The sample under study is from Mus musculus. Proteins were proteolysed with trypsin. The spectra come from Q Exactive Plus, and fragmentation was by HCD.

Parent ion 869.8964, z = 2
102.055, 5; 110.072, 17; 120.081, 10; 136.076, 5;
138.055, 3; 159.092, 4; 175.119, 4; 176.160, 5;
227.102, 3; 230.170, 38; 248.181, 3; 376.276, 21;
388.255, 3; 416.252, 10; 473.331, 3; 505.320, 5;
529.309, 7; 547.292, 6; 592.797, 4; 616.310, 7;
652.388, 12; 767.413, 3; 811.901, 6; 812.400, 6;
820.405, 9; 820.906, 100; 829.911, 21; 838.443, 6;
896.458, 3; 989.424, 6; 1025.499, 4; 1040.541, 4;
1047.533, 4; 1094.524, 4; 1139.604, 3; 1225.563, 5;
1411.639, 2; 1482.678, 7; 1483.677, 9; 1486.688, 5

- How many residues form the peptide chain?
  It contains 9 residues.

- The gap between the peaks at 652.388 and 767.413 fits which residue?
  Spacing 115.025 -> aspartate (D), residue mass 115.027.

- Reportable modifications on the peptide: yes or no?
  Yep: a TMT 6/10/11-plex tag on the N-terminus, phosphorylation on S3 and a TMT 6/10/11-plex tag on K9.

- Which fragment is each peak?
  {"y1": 376.276, "y2": 505.320, "y3": 652.388, "y4": 767.413, "y5": 896.458, "y6": 1025.499, "b1": 416.252, "b2": 547.292, "y7-H3PO4": 1094.524, "y8-H3PO4": 1225.563, "b3-H3PO4": 616.310, "b6-H3PO4": 989.424, "a1": 388.255, "precursor-H3PO4²⁺": 820.906, "E immonium": 102.055, "F immonium": 120.081, "W immonium": 159.092, "tag ion": 230.170}

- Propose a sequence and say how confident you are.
  [+229.1629]-WMS[+79.9663]EEDFEK[+229.1629], confident

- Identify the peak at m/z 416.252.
  m/z 416.252: b1, the first residue (W), charge 1+.

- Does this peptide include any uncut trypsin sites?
  None were missed.

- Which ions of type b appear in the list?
  b1 and b2.